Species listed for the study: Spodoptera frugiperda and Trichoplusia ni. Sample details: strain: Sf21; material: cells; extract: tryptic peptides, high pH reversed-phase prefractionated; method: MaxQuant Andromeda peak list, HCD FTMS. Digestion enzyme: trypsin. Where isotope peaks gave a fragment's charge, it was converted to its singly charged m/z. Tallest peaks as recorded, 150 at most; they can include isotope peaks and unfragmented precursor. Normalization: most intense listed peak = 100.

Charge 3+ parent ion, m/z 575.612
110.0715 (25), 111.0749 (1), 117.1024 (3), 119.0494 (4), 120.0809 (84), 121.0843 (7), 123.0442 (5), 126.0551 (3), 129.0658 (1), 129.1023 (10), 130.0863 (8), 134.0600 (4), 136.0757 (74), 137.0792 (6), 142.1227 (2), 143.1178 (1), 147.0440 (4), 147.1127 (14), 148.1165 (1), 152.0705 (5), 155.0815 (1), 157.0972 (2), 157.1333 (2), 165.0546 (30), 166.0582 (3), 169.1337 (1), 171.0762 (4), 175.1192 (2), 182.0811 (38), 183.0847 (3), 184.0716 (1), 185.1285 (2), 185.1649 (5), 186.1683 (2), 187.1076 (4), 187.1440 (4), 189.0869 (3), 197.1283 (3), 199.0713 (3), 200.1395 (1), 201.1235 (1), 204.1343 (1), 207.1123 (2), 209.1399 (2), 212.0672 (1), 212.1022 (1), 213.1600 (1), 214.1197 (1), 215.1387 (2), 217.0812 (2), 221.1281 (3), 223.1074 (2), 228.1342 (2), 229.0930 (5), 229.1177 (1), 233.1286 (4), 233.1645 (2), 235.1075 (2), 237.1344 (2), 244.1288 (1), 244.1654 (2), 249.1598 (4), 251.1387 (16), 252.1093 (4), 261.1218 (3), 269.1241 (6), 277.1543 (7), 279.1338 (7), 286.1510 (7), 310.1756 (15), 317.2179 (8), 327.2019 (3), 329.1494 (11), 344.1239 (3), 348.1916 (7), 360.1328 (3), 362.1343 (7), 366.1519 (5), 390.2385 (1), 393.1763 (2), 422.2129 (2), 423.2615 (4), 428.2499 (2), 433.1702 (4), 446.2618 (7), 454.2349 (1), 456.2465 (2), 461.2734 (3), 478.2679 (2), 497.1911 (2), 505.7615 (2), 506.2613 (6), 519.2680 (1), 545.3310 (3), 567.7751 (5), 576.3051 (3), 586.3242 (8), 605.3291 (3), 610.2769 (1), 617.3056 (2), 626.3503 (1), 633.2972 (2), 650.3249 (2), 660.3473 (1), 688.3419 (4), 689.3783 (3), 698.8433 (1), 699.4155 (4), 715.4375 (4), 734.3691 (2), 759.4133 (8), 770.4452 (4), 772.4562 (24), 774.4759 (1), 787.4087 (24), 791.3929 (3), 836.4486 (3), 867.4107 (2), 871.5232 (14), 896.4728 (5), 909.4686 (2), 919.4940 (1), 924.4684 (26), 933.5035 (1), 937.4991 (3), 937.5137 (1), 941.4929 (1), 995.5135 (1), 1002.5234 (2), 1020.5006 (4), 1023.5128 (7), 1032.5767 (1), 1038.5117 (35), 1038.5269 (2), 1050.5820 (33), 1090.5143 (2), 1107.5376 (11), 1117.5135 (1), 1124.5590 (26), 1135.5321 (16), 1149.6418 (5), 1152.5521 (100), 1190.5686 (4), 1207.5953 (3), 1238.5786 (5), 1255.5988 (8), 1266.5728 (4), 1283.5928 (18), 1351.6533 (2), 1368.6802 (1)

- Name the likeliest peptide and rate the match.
  ERPAYAVHNNMLFY - 99%

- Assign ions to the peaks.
  182.0811 = y1; 329.1494 = y2; 286.1510 = b2; 617.3056 = b5; 688.3419 = b6; 787.4087 = b7; 924.4684 = b8; 1038.5117 = b9; 1152.5521 = b10; 1283.5928 = b11; 698.8433 = b12(2+); 269.1241 = b2-NH3; 1020.5006 = b9-H2O; 1135.5321 = b10-NH3; 567.7751 = b10-H2O(2+); 1266.5728 = b11-NH3; 633.2972 = b11-H2O(2+); 660.3473 = a6; 759.4133 = a7; 896.4728 = a8; 1124.5590 = a10; 1255.5988 = a11; 207.1123 = internal-AY-CO; 209.1399 = internal-VH-CO; 229.0930 = internal-NN; 235.1075 = internal-AY; 237.1344 = internal-VH; 252.1093 = internal-HN; 360.1328 = internal-NNM; 366.1519 = internal-HNN; 422.2129 = internal-AVHN; 497.1911 = internal-HNNM; 110.0715 = imm H; 120.0809 = imm F; 136.0757 = imm Y; 111.0749 = imm H iso1; 121.0843 = imm F iso1; 137.0792 = imm Y iso1; 183.0847 = y1 iso1

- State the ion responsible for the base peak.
  m/z 1152.5521, ion b10, the first 10 residues (ERPAYAVHNN), charge 1+.

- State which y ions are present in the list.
  y1 and y2.